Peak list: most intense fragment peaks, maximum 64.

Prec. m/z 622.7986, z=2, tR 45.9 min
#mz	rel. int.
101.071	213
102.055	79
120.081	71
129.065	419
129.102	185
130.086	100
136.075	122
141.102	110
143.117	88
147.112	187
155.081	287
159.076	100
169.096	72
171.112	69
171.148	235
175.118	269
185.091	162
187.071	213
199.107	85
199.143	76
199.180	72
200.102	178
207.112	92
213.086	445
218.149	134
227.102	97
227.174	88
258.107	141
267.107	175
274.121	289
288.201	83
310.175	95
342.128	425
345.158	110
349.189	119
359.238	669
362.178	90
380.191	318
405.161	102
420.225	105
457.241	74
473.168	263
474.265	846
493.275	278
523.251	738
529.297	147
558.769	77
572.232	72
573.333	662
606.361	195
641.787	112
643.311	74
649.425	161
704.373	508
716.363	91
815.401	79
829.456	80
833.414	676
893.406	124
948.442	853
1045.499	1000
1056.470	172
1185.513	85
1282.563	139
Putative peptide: GAAPDEMVN(deam)AIR
P(correct): 99%
PTMs: deamidation on N9
Chemical formula: C51H85N15O19S
Calculated mass: 1243.5867 Da
Error: -3.2 ppm
Share of listed intensity explained: 64%
Source protein: Transcriptional regulator, LuxR family (VC_1213, Q9KSP3)
Location: 105-116
Protein's organism: Vibrio cholerae
Observed mass: 1243.583 Da
Residues the ladder does not order: G1-A2
Assigned peaks: 101.071 (a2), 102.055 (immonium E), 129.065 (b2), 141.102 (internal AP-28), 159.076 (internal N(deam)A-28), 169.096 (internal AP), 175.118 (y1), 185.091 (internal PD-28), 187.071 (internal N(deam)A), 200.102 (b3), 213.086 (internal PD), 288.201 (y2), 342.128 (internal PDE), 359.238 (y3), 457.241 (y4-17), 473.168 (internal PDEM), 474.265 (y4), 523.251 (y9^2), 558.769 (y10^2), 573.333 (y5), 704.373 (y6), 815.401 (y7-18), 833.414 (y7), 948.442 (y8), 1045.499 (y9)

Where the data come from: Species sampled: Vibrio cholerae O1 biovar El Tor str. N16961. Experimental condition: material: cell lysate immunoprecipitate; genotype: wild type with SPA-tagged vcdP over-expression plasmid; treatment: anti-FLAG pull-down; medium: LB; time: mid-log phase. Proteolysis: trypsin. Fragmentation by HCD; spectra measured on Q Exactive Plus.